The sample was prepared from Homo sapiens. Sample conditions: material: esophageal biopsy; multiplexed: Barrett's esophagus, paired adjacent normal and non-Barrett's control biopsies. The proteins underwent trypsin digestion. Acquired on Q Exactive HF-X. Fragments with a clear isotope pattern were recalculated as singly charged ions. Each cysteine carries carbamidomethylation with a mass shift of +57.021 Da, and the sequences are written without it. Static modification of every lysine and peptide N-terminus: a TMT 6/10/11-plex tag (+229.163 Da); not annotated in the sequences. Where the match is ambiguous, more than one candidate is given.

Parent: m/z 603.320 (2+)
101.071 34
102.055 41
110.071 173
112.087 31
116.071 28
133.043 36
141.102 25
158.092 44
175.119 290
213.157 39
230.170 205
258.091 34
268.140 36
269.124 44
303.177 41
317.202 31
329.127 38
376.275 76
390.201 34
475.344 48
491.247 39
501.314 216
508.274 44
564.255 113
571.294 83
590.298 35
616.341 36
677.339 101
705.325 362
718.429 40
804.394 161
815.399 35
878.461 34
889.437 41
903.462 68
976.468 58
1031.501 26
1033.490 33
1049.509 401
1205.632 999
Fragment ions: 175.12: y1 +R, 303.18: y2 +Q, 501.31: y4 +VV, 616.34: y5 +D, 889.44: y8 +GSE, 317.20: b1 +S, 590.30: b4 +GSE, 705.33: b5 +D, 804.39: b6 +V, 903.46: b7 +V, 158.09: y1-NH3, 1205.63: parent, 101.07: imm Q, 102.06: imm E, 112.09: imm R-NH3, 230.17: intact tag
Potential peptides: {"SGSEDVVQR": "99%"}
Mods: only the fixed ones
Formula: C46[13C]4H85N14[15N]O19
Share of listed intensity explained: 62%
Bond coverage: 6 of 8
Protein match: Maestro heat-like repeat-containing protein family member 1 (MROH1, Q8NDA8)
Protein positions: 1277-1285
Taxon: Homo sapiens